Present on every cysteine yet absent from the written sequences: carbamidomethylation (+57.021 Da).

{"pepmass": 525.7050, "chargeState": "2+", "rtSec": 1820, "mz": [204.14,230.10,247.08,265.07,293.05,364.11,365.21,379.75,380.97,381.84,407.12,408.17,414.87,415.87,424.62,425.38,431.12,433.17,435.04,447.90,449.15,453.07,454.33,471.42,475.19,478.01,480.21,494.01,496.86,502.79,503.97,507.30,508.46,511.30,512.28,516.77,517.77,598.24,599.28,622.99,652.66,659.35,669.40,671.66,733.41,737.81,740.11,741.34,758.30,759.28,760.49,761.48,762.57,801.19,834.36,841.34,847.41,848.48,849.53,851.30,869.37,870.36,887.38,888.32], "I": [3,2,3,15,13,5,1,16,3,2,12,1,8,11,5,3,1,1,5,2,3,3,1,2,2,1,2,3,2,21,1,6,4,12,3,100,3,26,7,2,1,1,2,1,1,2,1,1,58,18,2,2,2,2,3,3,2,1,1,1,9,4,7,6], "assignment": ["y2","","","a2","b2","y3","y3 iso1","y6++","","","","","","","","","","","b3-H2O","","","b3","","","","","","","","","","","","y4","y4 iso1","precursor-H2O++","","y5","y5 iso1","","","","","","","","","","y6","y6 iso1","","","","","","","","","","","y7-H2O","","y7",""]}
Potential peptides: {"YT(+27.99)CSFCGK": 0.85}
Monoisotopic mass: 1049.3947 Da; Precursor error: +0.8 ppm; Matched intensity: 67%; Bonds covered: 6 of 7; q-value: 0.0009; Order not shown by the fragments: G7-K8

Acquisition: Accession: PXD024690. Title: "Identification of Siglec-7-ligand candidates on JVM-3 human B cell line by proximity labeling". The analysed material came from Homo sapiens. The sample: strain: JVM-3; material: cells; treatment: Siglec-7-Fc bait; extract: streptavidin pull-down of proximity-biotinylated proteins. Protease: trypsin. The mass spectrometer used was LTQ Orbitrap Elite, with CID as the fragmentation method. Fragments were measured at unit resolution, so match them within 0.5 m/z.